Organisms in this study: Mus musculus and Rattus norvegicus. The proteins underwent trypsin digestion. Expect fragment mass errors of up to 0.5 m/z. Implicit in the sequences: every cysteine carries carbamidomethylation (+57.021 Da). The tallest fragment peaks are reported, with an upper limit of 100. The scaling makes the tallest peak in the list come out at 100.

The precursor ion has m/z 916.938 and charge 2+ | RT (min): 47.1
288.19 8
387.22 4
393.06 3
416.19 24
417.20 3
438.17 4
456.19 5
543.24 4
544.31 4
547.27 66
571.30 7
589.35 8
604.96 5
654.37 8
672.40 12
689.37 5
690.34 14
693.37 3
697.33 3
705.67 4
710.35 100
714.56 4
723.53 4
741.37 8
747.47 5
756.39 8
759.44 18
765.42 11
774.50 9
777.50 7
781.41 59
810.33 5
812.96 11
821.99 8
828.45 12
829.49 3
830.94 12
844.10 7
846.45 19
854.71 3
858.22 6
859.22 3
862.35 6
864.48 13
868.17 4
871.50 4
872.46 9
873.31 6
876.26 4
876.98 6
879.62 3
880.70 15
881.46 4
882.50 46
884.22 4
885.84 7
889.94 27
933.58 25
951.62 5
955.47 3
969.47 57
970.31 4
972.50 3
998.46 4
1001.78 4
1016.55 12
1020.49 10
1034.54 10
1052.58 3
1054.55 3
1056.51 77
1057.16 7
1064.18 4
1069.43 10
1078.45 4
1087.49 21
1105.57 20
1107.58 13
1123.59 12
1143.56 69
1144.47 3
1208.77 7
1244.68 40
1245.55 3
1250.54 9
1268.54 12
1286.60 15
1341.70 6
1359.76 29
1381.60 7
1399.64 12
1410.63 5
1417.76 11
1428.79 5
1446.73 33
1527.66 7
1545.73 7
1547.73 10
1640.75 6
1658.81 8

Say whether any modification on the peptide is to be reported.
None.

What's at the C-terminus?
R = arginine.

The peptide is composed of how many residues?
Residue count: 17.

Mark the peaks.
288.19	y2
387.22	b4
416.19	y3
417.20	y3 isotope
456.19	b5-H2O
547.27	y4
571.30	b6-H2O
589.35	b6
672.40	b7-H2O
690.34	b7
693.37	y5-NH3
710.35	y5
759.44	b8-H2O
765.42	y14-H2O++
774.50	y14++
777.50	b8
781.41	y6
830.94	y15++
846.45	b9-H2O
864.48	b9 or y7-H2O
872.46	y16-H2O++
882.50	y7
969.47	y8
970.31	y8 isotope
1034.54	b11-H2O
1052.58	b11
1056.51	y9
1105.57	b12-H2O
1123.59	b12
1143.56	y10
1144.47	y10 isotope
1244.68	y11
1245.55	y11 isotope
1268.54	b13-H2O
1286.60	b13
1341.70	y12-H2O
1359.76	y12
1399.64	b14-H2O
1417.76	b14
1446.73	y13
1527.66	b15-H2O
1545.73	b15
1547.73	y14
1640.75	b16-H2O
1658.81	b16

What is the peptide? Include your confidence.
  ATLTSDTSSSTAYMQLR	very strong, 99%

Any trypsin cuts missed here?
No missed cleavages.

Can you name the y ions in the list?
y2, y3, y4, y5, y6, y7, y8, y9, y10, y11, y12, y13, y14 and y15.

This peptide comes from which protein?
Igh protein (Igh, Q569W9, Mus musculus), residues 87 to 103.

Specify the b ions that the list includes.
b4, b6, b7, b8, b11, b12, b13, b14, b15 and b16.